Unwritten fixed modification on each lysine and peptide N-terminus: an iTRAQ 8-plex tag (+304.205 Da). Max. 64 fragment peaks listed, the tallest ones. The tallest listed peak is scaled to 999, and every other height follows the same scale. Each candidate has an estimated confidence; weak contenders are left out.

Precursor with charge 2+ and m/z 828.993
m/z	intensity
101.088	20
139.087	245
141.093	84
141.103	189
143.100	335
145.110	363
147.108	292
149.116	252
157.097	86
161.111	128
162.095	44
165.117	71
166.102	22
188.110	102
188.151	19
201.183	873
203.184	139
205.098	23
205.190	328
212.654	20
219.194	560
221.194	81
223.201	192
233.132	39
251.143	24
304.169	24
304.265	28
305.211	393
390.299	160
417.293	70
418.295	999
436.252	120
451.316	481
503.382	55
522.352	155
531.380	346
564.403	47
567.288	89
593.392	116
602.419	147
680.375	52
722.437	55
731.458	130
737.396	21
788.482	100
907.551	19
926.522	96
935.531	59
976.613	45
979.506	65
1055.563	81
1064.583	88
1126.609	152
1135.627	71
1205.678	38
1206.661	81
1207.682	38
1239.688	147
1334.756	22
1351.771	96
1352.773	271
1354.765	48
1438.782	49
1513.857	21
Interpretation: IIAEGFEAAK
How sure: 0.99
Competing matches: -
Modified residues: only the fixed ones | Chemical formula: C62[13C]14H125N17[15N]2O21 | Share of listed intensity explained: 40% | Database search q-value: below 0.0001 | Residues whose order the peaks leave open: none
Interpreted peaks:
- y1, 451.316
- y2, 522.352
- y3, 593.392
- y4, 722.437
- y6, 926.522
- y7, 1055.563
- y8, 1126.609
- y9, 1239.688
- b1, 418.295
- b2, 531.380
- b3, 602.419
- b4, 731.458
- b5, 788.482
- b7, 1064.583
- b8, 1135.627
- b9, 1206.661
- a1, 390.299
- a2, 503.382
- intact tag, 305.211

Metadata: The sample analysed here came from Acanthochromis polyacanthus. Sample details: material: whole brain; time: juvenile, 5 weeks old; extract: protein, tryptic peptides, SCX fractionated; mixed channels: control and elevated CO2 (short-term, long-term, inter-generational) for sensitive and tolerant parental phenotypes. Digestion of the proteins employed trypsin. The instrument was Q Exactive HF.